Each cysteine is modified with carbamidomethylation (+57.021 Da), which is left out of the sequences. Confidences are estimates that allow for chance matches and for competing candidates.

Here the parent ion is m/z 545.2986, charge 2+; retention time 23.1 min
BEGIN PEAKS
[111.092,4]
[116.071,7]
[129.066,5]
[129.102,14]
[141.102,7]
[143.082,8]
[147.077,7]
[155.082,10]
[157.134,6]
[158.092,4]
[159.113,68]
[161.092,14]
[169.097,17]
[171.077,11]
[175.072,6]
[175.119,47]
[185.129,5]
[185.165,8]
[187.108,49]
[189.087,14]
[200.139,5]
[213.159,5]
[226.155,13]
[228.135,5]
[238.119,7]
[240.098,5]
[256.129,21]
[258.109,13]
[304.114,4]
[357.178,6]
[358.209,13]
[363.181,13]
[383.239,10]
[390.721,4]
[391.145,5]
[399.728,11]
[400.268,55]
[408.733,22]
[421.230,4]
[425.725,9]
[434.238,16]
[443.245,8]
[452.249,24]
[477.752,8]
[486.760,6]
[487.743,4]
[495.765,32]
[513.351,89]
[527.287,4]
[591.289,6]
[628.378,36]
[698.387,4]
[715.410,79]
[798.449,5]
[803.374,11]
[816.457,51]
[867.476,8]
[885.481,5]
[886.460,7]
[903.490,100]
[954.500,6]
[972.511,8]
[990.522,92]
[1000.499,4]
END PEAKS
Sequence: VSSTSDLPKR
Estimated confidence: very high, 99%
Elemental formula: C45H80N14O17; Theoretical neutral mass: 1088.5826 Da; Precursor error: +0.1 ppm; Matched intensity: 82%; Backbone bonds with an ion: 8 of 9; Order not fixed by the main ion series: P8-K9
What each peak is: 903.490 = y8 | 990.522 = y9 | 513.351 = y4 | 715.410 = y6 | 159.113 = a2 | 400.268 = y3 | 816.457 = y7 | 187.108 = b2 | 175.119 = y1 | 628.378 = y5 | 495.765 = y9(2+) | 452.249 = y8(2+) | 408.733 = y7(2+) | 256.129 = b3-H2O | 169.097 = b2-H2O | 189.087 = ST internal | 161.092 = ST-CO internal | 226.155 = PK internal | 358.209 = y6(2+) | 399.728 = y7-H2O(2+) | 171.077 = ST-H2O internal | 383.239 = y3-NH3 | 972.511 = y9-H2O | 443.245 = y8-H2O(2+) | 886.460 = y8-NH3 | 147.077 = SS-CO internal | 357.178 = b4-H2O | 175.072 = SS internal | 486.760 = y9-H2O(2+) | 391.145 = STSD internal | 885.481 = y8-H2O | 798.449 = y7-H2O | 304.114 = TSD internal | 158.092 = y1-NH3 | 698.387 = y6-NH3

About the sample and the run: Sample: Homo sapiens. Conditions of this sample: material: liver tissue; method: LC-MS/MS, Q Exactive HF. Spectra were acquired by HCD fragmentation.